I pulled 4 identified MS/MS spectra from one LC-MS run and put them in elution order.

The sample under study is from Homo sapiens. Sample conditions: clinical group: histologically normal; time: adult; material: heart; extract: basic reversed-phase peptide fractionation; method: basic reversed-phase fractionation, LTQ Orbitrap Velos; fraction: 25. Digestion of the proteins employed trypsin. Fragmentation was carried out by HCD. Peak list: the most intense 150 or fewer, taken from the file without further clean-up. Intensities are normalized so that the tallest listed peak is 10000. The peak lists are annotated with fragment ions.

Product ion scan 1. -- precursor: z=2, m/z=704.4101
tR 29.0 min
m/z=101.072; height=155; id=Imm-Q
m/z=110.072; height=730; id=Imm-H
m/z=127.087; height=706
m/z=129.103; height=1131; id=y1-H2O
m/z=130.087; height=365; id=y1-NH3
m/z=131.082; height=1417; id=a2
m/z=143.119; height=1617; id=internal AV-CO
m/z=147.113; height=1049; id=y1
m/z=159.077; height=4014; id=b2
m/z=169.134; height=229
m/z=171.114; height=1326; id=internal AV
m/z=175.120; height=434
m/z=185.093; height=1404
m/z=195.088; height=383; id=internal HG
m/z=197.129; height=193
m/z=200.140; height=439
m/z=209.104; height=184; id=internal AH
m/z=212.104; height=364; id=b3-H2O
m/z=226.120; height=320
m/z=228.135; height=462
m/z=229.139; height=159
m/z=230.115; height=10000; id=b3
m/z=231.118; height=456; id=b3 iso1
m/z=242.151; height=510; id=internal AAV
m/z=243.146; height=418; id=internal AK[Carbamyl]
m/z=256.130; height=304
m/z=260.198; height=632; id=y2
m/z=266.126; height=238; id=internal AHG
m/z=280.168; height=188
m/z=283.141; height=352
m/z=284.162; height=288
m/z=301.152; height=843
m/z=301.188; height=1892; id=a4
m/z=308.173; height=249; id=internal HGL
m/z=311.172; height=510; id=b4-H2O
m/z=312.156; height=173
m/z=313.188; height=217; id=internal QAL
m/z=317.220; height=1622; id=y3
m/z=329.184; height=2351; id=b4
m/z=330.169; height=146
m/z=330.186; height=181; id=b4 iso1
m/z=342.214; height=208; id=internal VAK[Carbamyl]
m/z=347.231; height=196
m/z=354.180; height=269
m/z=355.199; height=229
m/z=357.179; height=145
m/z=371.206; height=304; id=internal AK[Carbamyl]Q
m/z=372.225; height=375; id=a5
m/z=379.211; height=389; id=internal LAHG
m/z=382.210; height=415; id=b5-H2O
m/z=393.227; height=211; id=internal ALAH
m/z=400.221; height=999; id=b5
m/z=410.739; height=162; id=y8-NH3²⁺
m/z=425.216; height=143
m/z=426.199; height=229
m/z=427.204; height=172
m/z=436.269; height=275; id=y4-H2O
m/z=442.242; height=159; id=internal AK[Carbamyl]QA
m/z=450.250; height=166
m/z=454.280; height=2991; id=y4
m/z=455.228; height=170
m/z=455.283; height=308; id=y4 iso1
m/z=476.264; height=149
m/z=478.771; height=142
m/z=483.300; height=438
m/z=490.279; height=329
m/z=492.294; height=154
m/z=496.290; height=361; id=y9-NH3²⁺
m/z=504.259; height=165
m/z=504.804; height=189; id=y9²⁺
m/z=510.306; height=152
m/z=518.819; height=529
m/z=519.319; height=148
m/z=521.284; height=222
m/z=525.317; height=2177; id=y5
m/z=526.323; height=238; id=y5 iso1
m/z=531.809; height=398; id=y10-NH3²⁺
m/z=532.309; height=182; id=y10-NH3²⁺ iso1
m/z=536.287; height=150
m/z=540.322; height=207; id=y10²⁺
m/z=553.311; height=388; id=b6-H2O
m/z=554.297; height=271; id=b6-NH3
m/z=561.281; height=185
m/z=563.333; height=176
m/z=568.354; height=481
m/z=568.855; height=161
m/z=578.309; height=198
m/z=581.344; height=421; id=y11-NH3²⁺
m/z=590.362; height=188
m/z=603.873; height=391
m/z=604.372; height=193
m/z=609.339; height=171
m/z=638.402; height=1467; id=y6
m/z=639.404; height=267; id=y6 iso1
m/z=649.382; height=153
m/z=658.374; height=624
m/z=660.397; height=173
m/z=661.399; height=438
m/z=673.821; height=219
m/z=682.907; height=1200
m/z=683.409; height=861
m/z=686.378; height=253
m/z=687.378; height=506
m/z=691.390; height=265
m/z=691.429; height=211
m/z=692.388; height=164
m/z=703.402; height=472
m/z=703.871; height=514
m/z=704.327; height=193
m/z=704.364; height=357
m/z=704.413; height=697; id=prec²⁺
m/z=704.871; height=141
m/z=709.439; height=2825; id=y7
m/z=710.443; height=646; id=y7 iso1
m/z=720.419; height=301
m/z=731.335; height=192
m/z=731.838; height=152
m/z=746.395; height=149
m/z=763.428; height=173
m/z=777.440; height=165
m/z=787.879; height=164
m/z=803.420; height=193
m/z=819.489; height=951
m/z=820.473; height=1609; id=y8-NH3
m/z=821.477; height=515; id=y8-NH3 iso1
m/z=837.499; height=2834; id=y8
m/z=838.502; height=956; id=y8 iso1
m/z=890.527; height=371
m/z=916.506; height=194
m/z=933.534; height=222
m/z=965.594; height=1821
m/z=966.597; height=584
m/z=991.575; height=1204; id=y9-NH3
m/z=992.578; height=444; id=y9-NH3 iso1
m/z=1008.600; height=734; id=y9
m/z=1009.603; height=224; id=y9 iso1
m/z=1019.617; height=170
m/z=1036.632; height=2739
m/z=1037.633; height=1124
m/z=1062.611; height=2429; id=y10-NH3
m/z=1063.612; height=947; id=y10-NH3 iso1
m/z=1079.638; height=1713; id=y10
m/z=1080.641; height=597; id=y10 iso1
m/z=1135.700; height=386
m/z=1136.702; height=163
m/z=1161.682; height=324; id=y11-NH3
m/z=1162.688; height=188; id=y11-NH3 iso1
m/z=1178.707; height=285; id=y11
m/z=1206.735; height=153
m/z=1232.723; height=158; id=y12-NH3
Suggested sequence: SAAVAK[Carbamyl]QALAHGLK [very strong]
Mods: carbamylation on K6 | Error: +4.4 ppm | Cleavages seen: 12 of 13 | Protein: Aconitate hydratase, mitochondrial (ACO2, Q99798) | Stretches of unproven order: S1-A2

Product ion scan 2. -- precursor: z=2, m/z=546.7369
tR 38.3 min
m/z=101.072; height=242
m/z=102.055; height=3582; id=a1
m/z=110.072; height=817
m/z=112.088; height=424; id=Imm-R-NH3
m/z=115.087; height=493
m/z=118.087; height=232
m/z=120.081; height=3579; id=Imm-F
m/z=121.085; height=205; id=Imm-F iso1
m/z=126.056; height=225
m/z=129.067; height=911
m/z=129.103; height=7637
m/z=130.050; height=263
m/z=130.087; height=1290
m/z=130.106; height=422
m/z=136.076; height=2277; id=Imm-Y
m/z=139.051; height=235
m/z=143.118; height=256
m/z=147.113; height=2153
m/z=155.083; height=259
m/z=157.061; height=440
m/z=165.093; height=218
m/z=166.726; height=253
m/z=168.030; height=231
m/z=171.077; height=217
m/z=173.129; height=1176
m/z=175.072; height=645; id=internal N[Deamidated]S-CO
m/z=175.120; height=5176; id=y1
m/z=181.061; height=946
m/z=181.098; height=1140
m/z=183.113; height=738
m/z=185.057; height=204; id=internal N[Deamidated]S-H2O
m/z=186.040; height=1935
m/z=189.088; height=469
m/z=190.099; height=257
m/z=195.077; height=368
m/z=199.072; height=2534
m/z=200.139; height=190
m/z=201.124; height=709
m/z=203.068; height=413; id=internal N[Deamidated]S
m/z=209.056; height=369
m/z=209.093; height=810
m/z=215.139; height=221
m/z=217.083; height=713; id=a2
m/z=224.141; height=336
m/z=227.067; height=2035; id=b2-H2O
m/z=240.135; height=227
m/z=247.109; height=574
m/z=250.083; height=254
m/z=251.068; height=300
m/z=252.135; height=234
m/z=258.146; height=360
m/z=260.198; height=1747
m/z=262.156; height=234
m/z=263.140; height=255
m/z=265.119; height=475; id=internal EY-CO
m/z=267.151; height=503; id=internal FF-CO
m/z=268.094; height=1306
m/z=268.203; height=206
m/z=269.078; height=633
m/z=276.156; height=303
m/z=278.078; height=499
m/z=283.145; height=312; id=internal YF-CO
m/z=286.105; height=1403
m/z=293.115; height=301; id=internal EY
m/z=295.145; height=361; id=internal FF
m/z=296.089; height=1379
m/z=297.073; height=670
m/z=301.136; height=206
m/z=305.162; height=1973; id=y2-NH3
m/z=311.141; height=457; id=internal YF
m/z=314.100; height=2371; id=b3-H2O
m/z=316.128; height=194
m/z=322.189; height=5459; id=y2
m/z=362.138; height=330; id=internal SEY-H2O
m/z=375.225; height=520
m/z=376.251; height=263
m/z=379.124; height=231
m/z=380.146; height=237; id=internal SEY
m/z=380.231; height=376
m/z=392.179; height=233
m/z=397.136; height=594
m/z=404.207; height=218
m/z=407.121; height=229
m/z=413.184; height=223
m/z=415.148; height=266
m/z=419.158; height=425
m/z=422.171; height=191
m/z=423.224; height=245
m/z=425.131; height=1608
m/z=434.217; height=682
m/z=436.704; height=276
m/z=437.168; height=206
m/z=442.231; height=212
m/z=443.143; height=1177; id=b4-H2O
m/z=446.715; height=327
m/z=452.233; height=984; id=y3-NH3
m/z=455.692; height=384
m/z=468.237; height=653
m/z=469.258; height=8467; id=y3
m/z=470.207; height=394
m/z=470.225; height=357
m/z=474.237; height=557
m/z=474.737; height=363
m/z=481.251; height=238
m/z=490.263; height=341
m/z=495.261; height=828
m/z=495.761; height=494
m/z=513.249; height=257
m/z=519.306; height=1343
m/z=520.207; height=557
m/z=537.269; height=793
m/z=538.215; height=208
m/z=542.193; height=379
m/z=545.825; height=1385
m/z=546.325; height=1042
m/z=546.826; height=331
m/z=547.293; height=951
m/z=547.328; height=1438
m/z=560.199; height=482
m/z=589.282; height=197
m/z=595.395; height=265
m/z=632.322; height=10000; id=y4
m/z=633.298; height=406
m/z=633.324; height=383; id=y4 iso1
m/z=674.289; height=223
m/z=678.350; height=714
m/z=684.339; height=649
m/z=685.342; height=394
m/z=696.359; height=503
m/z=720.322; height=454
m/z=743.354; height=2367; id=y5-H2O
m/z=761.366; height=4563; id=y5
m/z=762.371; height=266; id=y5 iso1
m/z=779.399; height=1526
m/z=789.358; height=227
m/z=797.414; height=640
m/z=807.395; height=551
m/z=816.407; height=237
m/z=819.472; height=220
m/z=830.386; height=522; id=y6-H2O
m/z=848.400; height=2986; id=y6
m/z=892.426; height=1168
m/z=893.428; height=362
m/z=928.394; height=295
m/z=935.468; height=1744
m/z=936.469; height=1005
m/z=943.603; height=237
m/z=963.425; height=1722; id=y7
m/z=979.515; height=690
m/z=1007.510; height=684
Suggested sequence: EN[Deamidated]SEYFFR [very strong]
Mods: deamidation on N2 | Error: +3.0 ppm | Cleavages seen: 7 of 7 | Protein: Titin (TTN, Q8WZ42) | Stretches of unproven order: none

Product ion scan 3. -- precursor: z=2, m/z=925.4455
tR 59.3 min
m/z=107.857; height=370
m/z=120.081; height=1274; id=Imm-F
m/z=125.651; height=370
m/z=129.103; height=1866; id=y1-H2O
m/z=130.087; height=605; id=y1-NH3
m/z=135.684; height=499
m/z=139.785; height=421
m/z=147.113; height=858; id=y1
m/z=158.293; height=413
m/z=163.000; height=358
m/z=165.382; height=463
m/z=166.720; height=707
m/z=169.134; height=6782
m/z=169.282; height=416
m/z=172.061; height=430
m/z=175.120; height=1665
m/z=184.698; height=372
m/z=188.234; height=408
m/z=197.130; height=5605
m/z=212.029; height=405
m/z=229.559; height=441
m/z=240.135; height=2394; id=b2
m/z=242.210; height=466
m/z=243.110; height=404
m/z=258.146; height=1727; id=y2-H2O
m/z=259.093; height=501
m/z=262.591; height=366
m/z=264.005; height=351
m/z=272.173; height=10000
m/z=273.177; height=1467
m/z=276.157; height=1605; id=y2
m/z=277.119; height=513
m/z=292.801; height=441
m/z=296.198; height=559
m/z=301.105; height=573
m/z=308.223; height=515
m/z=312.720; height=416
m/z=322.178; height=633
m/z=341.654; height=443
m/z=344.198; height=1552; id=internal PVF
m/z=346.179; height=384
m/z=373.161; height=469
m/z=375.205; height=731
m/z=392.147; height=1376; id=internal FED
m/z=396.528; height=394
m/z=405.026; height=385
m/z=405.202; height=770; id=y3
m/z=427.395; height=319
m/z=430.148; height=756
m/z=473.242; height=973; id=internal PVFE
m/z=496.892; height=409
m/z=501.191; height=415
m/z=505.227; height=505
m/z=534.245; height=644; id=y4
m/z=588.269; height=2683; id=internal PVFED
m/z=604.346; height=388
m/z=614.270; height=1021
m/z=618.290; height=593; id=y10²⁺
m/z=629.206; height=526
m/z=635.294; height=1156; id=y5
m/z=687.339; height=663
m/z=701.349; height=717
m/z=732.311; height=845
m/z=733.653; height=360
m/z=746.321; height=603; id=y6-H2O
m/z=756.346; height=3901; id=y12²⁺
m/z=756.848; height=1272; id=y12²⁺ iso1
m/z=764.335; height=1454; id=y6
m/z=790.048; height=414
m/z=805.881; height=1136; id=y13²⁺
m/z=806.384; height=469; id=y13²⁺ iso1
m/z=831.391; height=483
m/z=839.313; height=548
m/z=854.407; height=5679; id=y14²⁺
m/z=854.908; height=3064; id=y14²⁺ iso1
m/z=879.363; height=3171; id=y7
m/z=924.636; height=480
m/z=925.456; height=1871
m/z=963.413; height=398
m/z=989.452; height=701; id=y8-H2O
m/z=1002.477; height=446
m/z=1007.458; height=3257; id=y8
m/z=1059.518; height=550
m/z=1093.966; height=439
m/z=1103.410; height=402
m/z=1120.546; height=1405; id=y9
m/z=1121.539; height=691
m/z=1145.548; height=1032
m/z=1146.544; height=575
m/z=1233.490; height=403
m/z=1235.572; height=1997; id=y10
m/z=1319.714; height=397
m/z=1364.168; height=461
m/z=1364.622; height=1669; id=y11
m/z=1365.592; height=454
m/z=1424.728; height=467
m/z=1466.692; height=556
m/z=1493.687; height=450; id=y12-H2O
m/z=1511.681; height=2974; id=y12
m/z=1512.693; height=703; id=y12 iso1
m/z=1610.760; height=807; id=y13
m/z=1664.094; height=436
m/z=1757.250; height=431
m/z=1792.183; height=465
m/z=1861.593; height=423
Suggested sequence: [Carbamyl]-VPVFEDIKDETEEEK [very strong]
Mods: carbamylation on the N-terminus | Error: +7.3 ppm | Cleavages seen: 14 of 14 | Protein: Nebulette (NEBL, O76041) | Stretches of unproven order: none

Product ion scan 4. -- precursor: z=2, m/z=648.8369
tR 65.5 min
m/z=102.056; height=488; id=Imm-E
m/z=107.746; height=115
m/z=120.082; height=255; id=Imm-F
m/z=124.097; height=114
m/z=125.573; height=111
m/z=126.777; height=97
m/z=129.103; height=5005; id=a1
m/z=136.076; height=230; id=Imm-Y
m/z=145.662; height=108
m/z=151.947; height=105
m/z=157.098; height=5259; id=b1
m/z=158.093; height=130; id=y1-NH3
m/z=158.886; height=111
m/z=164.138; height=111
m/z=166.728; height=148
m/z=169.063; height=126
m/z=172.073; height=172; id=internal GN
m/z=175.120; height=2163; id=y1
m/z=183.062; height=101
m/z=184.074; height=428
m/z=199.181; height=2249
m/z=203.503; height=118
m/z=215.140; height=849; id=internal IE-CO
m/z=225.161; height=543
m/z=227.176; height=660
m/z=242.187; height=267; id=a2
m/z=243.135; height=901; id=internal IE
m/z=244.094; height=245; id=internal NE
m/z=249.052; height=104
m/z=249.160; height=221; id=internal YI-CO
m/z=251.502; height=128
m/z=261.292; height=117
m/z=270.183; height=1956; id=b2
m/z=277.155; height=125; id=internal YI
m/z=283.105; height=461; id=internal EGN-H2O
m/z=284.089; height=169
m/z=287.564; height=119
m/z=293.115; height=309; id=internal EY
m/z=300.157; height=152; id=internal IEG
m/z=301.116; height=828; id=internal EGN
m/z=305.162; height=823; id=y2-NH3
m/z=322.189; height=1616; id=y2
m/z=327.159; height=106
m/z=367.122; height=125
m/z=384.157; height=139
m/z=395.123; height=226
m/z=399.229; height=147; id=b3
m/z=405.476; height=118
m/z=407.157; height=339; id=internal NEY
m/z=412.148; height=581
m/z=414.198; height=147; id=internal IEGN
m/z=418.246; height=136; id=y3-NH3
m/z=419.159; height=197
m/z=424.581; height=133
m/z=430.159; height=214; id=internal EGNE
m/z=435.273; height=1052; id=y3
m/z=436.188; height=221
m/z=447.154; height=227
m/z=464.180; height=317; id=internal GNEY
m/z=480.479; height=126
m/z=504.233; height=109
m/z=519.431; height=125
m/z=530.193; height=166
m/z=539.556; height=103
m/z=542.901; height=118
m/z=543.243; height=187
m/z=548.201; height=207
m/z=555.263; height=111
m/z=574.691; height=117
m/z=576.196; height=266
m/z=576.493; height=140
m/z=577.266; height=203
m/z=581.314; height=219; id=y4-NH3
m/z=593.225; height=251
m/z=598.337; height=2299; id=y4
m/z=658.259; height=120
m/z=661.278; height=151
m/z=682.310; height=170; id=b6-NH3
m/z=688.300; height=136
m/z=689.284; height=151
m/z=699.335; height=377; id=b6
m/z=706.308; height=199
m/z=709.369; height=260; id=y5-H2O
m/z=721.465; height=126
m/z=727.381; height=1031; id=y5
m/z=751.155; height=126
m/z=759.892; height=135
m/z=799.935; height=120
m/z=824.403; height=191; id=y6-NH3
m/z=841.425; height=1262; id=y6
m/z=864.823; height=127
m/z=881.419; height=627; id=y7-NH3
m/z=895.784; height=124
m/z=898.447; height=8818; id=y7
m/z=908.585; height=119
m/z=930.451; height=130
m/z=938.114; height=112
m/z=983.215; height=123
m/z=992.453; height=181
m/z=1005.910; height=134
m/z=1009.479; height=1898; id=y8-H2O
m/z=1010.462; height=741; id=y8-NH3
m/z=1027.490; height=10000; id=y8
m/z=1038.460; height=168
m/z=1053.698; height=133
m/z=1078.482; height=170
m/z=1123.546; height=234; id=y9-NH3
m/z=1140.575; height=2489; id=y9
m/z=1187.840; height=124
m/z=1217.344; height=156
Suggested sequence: [Carbamyl]-LIEGNEYIFR [very strong]
Mods: carbamylation on the N-terminus | Error: +6.4 ppm | Cleavages seen: 9 of 9 | Protein: Titin (TTN, Q8WZ42) | Stretches of unproven order: none